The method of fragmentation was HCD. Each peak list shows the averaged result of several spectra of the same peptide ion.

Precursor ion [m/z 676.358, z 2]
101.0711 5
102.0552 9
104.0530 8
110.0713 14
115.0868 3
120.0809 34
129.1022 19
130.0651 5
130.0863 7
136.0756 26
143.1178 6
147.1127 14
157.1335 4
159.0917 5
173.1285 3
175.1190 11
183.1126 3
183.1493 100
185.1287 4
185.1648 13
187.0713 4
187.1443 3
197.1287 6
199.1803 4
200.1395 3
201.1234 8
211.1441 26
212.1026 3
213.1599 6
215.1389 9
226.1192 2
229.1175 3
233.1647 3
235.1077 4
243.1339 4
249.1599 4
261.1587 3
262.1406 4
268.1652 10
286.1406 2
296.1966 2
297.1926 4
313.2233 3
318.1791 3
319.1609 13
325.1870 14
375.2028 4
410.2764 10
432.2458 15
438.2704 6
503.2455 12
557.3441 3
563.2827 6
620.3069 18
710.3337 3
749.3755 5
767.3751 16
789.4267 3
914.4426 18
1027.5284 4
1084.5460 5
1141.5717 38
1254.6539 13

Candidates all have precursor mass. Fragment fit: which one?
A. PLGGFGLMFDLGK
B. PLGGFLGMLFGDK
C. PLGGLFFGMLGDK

Pick C, PLGGLFFGMLGDK. Ion types: b and y; matched: 10 for A, 12 for B and 17 for C.

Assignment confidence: confident, 99%
Peaks accounted for:
104.0530	M immonium
120.0809	F immonium
129.1022	y1-18
130.0863	y1-17
147.1127	y1
183.1493	a2
211.1441	b2
233.1647	internal LF-28
261.1587	internal LF
262.1406	y2
268.1652	b3
286.1406	internal LGD
297.1926	a4
318.1791	internal GLF
319.1609	y3
325.1870	b4
375.2028	internal GGLF
410.2764	a5
432.2458	y4
438.2704	b5
563.2827	y5
620.3069	y6
767.3751	y7
789.4267	b8
914.4426	y8
1027.5284	y9
1084.5460	y10
1141.5717	y11
1254.6539	y12